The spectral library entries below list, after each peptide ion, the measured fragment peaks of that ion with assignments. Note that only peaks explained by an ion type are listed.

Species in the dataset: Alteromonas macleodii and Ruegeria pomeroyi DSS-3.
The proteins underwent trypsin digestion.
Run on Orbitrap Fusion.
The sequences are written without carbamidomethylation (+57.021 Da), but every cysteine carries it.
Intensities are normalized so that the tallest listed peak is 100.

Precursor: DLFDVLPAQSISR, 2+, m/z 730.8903
158.092 <1.5> "y1-NH3"
169.097 <2.1> "internal PA"
175.119 <6.2> "y1"
185.164 <2.9> "internal VL-CO"
187.107 <2.1> "internal DV-CO"
201.123 <31.1> "a2"
213.160 <2.9> "internal VL"
215.102 <2.7> "internal DV"
229.118 <27.4> "b2"
235.108 <2.2> "internal FD-CO"
262.151 <2.1> "y2"
263.102 <9.1> "internal FD"
297.153 <3.6> "internal PAQ"
328.186 <3.6> "internal DVL"
362.170 <7.8> "internal FDV"
376.186 <8.6> "b3"
379.710 <3.6> "y7++"
384.187 <2.4> "internal PAQS"
462.268 <2.6> "y4"
473.202 <2.5> "b4-H2O"
491.213 <21.3> "b4"
497.272 <1.5> "internal PAQSI"
661.362 <3.2> "y6"
740.406 <3.3> "y7-H2O"
741.392 <4.4> "y7-NH3"
758.414 <100.0> "y7"
853.488 <1.7> "y8-H2O"
854.472 <1.8> "y8-NH3"
871.499 <38.3> "y8"
970.566 <11.7> "y9"
1085.593 <16.6> "y10"
1232.663 <5.2> "y11"
Estimated confidence: 99%

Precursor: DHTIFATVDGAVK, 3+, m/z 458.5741
159.113 <19.8> "y3++"
225.098 <13.2> "a2"
244.093 <74.4> "internal DGA"
246.181 <55.2> "y2"
253.093 <100.0> "b2"
336.130 <74.6> "b3-H2O"
343.161 <31.2> "internal VDGA"
354.140 <81.3> "b3"
374.239 <62.4> "y4"
449.214 <55.9> "b4-H2O"
467.225 <56.9> "b4"
588.335 <56.1> "y6"
596.284 <19.3> "b5-H2O"
614.293 <42.3> "b5"
667.318 <13.5> "b6-H2O"
685.326 <25.2> "b6"
689.382 <34.6> "y7"
768.369 <20.6> "b7-H2O"
Estimated confidence: 99%

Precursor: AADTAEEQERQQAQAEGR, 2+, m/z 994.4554
157.108 <1.8> "y1-H2O"
158.092 <4.6> "y1-NH3"
175.119 <19.2> "y1"
201.086 <2.5> "internal AE"
215.113 <3.4> "y2-NH3"
232.140 <53.7> "y2"
258.108 <10.3> "b3"
341.143 <3.0> "b4-H2O"
359.155 <3.3> "b4"
361.182 <8.9> "y3"
415.192 <6.8> "y4-NH3"
430.194 <3.7> "b5"
432.219 <9.5> "y4"
522.271 <17.8> "y9++"
559.234 <4.0> "b6"
560.278 <7.8> "y5"
631.317 <9.5> "y6"
642.309 <3.1> "y11-NH3++"
650.823 <20.2> "y11++"
706.330 <2.7> "y12-H2O++"
706.832 <3.1> "y12-NH3++"
715.340 <24.0> "y12++"
759.372 <8.5> "y7"
857.389 <4.1> "y15-NH3++"
865.905 <100.0> "y15++"
887.431 <12.0> "y8"
923.421 <8.0> "y16++"
985.454 <17.1> "prec-H2O++"
985.946 <33.7> "prec-NH3++"
1026.505 <3.3> "y9-NH3"
1043.528 <3.5> "y9"
1101.486 <7.5> "b10"
1155.545 <3.1> "y10-NH3"
1283.603 <3.3> "y11-NH3"
1357.593 <4.4> "b12"
1412.642 <8.0> "y12-NH3"
1541.684 <3.8> "y13-NH3"
1556.694 <4.1> "b14"
1756.781 <16.0> "b16"
1813.800 <7.2> "b17"
Estimated confidence: 99%

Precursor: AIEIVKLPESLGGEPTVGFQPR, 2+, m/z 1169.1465
157.133 <7.9> "a2"
175.119 <7.0> "y1"
185.129 <15.4> "b2"
199.108 <2.8> "internal PT"
215.139 <1.7> "internal IE-CO"
228.170 <6.5> "internal VK"
243.133 <5.3> "internal IE"
272.171 <5.2> "y2"
314.137 <2.2> "internal PES"
314.170 <42.6> "b3"
341.255 <1.6> "internal IVK"
342.201 <1.8> "internal EIV"
399.260 <6.3> "a4"
427.256 <32.4> "b4"
498.328 <4.3> "a5"
526.323 <12.4> "b5"
604.321 <3.9> "y5"
654.415 <4.3> "b6"
739.505 <3.7> "a7"
749.496 <9.0> "b7-H2O"
767.500 <26.3> "b7"
785.898 <2.8> "y15++"
786.393 <3.2> "y15++ iso1"
901.486 <13.9> "y8"
906.488 <4.9> "y17++"
1087.555 <4.1> "y10"
1144.561 <8.3> "y11"
1257.646 <3.1> "y12"
1344.685 <6.4> "y13"
1473.736 <3.3> "y14"
1570.783 <100.0> "y15"
1683.872 <23.9> "y16"
1811.951 <11.0> "y17"
1911.031 <4.0> "y18"
Estimated confidence: 99%

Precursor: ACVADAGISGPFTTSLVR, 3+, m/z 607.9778
175.119 <48.6> "y1"
204.080 <13.9> "a2"
232.075 <58.0> "b2"
242.150 <19.4> "internal AGI"
315.130 <12.5> "internal ADAG"
331.143 <26.7> "b3"
403.232 <20.9> "y7-H2O++"
451.757 <19.8> "y8-H2O++"
460.764 <34.2> "y8++"
474.303 <28.0> "y4"
575.352 <63.2> "y5"
645.267 <34.0> "b7"
676.398 <100.0> "y6"
823.465 <60.8> "y7"
920.519 <73.2> "y8"
977.541 <45.8> "y9"
1064.572 <66.6> "y10"
Estimated confidence: 99%